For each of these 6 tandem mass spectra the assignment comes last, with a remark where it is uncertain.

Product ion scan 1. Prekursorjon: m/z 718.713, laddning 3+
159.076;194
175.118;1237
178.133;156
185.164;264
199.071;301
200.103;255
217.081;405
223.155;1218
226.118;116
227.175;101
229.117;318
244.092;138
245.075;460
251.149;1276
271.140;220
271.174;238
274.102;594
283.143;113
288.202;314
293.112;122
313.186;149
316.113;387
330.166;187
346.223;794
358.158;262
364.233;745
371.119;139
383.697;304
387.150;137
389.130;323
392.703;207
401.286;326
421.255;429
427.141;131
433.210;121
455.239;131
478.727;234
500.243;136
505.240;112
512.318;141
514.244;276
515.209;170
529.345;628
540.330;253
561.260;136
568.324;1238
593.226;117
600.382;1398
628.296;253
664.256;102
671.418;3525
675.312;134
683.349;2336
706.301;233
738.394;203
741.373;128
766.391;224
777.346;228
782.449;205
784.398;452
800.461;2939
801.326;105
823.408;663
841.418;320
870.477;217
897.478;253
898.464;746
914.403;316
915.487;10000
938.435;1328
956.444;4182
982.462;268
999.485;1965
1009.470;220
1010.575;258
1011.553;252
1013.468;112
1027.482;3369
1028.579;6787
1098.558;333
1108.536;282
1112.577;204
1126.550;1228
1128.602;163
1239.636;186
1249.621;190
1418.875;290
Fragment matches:
TG internal 159.076
y1 175.118
DT-H2O internal 199.071
AQ internal 200.103
DT internal 217.081
a2 223.155
IL internal 227.175
LN[Deamidated] internal 229.117
GDA internal 244.092
N[Deamidated]E internal 245.075
b2 251.149
AAQ internal 271.140
y2-NH3 271.174
DTG internal 274.102
y2 288.202
AQI internal 313.186
N[Deamidated]EA internal 316.113
b3-H2O 346.223
LN[Deamidated]E internal 358.158
b3 364.233
b7-H2O^2 383.697
N[Deamidated]EAA internal 387.150
DTGD internal 389.130
b7^2 392.703
y3 401.286
b4 421.255
LGFD internal 433.210
b9^2 478.727
b10-H2O^2 505.240
y4-NH3 512.318
b10^2 514.244
y4 529.345
a5 540.330
b5 568.324
y5 600.382
y6 671.418
b6 683.349
b7-H2O 766.391
y7-H2O 782.449
b7 784.398
y7 800.461
b8-H2O 823.408
b8 841.418
y8-H2O 897.478
y8-NH3 898.464
y8 915.487
b9-H2O 938.435
b9 956.444
a10 999.485
b10-H2O 1009.470
y9-NH3 1011.553
b10 1027.482
y9 1028.579
a11 1098.558
b11-H2O 1108.536
b11 1126.550
b12 1239.636
Possible peptides:
  HILGFDTGDAVLN[Deamidated]EAAQILR (confidence 0.90)
Cleavages seen: 18 of 19 | Neutral mass: 2153.117 Da

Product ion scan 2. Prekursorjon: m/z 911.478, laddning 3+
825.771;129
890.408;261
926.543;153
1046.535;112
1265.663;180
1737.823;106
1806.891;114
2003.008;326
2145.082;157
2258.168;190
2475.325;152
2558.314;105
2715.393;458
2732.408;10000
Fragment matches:
y10 926.543
b17 1806.891
y19-NH3 2003.008
y21-NH3 2145.082
y22-NH3 2258.168
y24 2475.325
b26 2558.314
prec 2732.408
Possible peptides:
  GAESILAAPAPQQHQERPGAVAIGSVR with a sodium ion in place of a proton (+21.982 Da); the site is not settled (confidence 0.40)
  another sequence or form (confidence 0.60)
Neutral mass: 2731.412 Da

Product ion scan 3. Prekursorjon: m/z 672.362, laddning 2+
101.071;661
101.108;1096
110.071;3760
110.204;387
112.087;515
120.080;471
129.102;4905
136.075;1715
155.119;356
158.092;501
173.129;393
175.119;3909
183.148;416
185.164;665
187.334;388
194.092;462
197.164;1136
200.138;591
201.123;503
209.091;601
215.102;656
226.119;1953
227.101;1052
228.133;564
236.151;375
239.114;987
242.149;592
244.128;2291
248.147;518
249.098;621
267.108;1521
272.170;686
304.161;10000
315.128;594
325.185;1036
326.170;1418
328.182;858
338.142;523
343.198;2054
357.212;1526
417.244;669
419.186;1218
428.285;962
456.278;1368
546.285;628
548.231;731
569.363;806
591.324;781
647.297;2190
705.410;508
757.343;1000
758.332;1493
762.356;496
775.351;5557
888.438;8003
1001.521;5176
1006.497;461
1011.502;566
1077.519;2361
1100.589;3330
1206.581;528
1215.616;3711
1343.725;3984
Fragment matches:
Q immonium 101.071
a1 101.108
R-NH3 immonium 112.087
y1-NH3 158.092
y1 175.119
QV-CO internal 200.138
DV internal 215.102
b2-H2O 226.119
b2-NH3 227.101
QV internal 228.133
LQ internal 242.149
b2 244.128
y2 304.161
b3-H2O 325.185
b3-NH3 326.170
b3 343.198
y3 419.186
a4 428.285
b4 456.278
y4 548.231
b5 569.363
y5 647.297
y6-H2O 757.343
y6-NH3 758.332
y6 775.351
y7 888.438
y8 1001.521
y9 1100.589
y10 1215.616
Possible peptides:
  KDVLLQVEDER (confidence 0.99)
Cleavages seen: 10 of 10 | Neutral mass: 1342.709 Da

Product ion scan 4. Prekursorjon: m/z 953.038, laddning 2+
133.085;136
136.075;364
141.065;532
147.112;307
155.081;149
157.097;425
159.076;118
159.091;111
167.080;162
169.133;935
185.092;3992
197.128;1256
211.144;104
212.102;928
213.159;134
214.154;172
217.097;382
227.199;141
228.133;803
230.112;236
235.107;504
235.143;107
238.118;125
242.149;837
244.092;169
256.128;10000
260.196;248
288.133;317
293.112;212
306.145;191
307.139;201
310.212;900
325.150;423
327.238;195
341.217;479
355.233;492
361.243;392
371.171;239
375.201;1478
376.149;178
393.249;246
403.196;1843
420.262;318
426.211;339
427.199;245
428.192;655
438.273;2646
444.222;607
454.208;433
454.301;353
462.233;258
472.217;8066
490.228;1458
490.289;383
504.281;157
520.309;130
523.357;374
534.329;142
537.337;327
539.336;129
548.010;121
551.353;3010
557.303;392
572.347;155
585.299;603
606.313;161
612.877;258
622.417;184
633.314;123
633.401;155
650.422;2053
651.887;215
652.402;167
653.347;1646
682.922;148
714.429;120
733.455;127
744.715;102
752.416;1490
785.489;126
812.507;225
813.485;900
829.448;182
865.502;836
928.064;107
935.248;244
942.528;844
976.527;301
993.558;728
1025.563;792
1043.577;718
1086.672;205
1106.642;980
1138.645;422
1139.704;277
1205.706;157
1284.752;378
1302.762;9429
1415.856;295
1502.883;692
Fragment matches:
Y immonium 136.075
y1 147.112
a2 157.097
b2-H2O 167.080
PV-CO internal 169.133
b2 185.092
PV internal 197.128
IP internal 211.144
VI internal 213.159
IQ-CO internal 214.154
FS-H2O internal 217.097
a3 228.133
FS internal 235.107
b3-H2O 238.118
IQ internal 242.149
b3 256.128
y2 260.196
AFS-H2O internal 288.133
YE internal 293.112
AFS internal 306.145
IPV internal 310.212
VIQ internal 341.217
IQI internal 355.233
y3 361.243
a4 375.201
b4 403.196
PVIQ internal 438.273
VIQI internal 454.301
a5 462.233
b5-H2O 472.217
b5 490.228
y4 490.289
QIVY internal 504.281
PVIQI internal 551.353
b6-H2O 585.299
PVIQIV internal 650.422
y11^2 651.887
y5 653.347
y6 752.416
y7 865.502
y8-NH3 976.527
y8 993.558
y9 1106.642
y10 1205.706
y11-H2O 1284.752
y11 1302.762
y12 1415.856
y13 1502.883
Possible peptides:
  [Delta:H(2)C(2)]-TGAFSIPVIQIVYETLK (confidence 0.90)
Cleavages seen: 15 of 16 | Neutral mass: 1904.061 Da

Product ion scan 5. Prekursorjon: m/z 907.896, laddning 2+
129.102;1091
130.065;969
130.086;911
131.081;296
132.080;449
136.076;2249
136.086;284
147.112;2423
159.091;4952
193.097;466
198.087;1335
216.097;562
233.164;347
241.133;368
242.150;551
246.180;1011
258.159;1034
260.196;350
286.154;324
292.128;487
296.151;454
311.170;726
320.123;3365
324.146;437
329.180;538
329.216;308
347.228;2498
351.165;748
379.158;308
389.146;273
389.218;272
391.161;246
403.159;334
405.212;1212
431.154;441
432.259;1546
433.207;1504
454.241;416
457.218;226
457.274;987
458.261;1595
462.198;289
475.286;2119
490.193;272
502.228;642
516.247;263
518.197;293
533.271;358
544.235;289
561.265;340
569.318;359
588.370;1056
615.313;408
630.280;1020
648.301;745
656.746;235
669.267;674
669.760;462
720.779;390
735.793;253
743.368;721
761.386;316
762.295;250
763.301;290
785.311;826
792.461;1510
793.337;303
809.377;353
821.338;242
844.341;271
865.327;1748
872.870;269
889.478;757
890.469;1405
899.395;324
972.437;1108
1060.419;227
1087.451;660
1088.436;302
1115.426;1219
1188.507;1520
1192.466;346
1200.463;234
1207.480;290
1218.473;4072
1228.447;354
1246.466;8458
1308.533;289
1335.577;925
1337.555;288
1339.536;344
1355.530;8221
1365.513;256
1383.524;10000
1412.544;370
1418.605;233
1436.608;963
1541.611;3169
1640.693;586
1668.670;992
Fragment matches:
y1-H2O 129.102
y1-NH3 130.086
a2 131.081
Y immonium 136.076
y1 147.112
W immonium 159.091
b3-H2O 198.087
b3 216.097
y2 246.180
WV-CO internal 258.159
WV internal 286.154
HW-CO internal 296.151
HW internal 324.146
a4 351.165
b4 379.158
y3 432.259
b5-H2O 462.198
y8^2 544.235
y4 569.318
b13^2 785.311
b8 865.327
y8 1087.451
y9 1188.507
a11 1218.473
b11-H2O 1228.447
b11 1246.466
y10 1335.577
a12 1355.530
b12-H2O 1365.513
b12 1383.524
y11-H2O 1418.605
b14 1668.670
Possible peptides:
  ASGYTFTDYAM[Oxidation]HWVK and a sodium ion in place of a proton (+21.982 Da), position not fixed by the fragments (confidence 0.90)
Neutral mass: 1813.777 Da

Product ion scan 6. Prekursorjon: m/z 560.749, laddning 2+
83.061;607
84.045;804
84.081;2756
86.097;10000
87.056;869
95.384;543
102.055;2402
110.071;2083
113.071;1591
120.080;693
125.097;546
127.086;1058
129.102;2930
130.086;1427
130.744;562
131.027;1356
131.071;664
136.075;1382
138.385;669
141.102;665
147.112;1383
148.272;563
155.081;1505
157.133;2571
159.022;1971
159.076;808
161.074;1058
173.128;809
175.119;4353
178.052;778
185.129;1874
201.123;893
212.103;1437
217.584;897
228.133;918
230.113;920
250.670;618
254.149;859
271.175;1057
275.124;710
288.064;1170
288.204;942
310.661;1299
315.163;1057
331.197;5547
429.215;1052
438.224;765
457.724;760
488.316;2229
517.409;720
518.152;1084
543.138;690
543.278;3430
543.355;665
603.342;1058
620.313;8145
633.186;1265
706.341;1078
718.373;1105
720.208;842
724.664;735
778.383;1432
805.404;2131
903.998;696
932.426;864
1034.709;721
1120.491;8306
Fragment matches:
L/I immonium 86.097
y1 175.119
y2-NH3 271.175
y2 288.204
y4 488.316
b5 518.152
y5 603.342
b6 633.186
y6 718.373
b7 720.208
y7 805.404
prec 1120.491
Possible peptides:
  M[Oxidation]GE[Dehydrated]SDDSILR (confidence 0.85)
  another sequence or form (confidence 0.15)
Cleavages seen: 7 of 9 | Neutral mass: 1119.483 Da

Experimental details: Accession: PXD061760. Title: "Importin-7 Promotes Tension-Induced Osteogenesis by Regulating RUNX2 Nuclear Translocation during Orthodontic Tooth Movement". Sample organism: Rattus norvegicus. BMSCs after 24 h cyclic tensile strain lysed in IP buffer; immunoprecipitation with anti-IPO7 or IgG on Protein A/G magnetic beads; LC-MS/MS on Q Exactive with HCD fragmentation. Cleaved with trypsin. The spectra were recorded on Q Exactive. Charge deconvolution was applied to those fragments whose charge was readable.